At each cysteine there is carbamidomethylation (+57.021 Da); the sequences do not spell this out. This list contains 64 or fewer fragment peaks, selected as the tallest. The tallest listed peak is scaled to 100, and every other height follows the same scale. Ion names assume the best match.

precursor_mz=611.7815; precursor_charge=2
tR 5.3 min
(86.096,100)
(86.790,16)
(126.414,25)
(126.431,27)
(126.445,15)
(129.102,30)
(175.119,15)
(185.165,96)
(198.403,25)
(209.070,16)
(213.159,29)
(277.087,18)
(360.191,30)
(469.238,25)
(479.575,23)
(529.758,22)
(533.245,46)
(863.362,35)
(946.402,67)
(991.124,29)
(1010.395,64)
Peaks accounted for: 175.119 [y(1) +R], 533.245 [y(4) +PNM[+15.9949]], 863.362 [y(7) +ENS], 1010.395 [y(8) +M[+15.9949]], 213.159 [b(2) +IV], 360.191 [b(3) +M[+15.9949]], 946.402 [y(8)-CH4SO], 185.165 [a(2)], 86.096 [immonium L/I]
Proposed peptides: {"IVM[+15.9949]ENSPNM[+15.9949]R": "90%"}
PTMs: oxidation on M3 and oxidation on M9 | Formula: C48H83N15O18S2 | Mass error: +0.2 ppm | Explained intensity: 64% | Protein's organism: Sordaria macrospora | Neutral mass: 1221.548 Da

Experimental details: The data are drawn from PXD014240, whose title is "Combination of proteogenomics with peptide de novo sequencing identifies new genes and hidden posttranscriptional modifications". The specimen is from Sordaria macrospora. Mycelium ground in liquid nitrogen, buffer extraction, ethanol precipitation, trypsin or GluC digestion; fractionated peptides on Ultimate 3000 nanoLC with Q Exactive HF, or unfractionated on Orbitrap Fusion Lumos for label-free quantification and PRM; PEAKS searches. Conditions of this sample: strain: R19027 (wild type); genotype: wild type; genome: PRJNA391581; material: mycelium; time: 7 days; medium: BMM liquid medium; method: trypsin digestion, pH 8. The sample was digested using trypsin.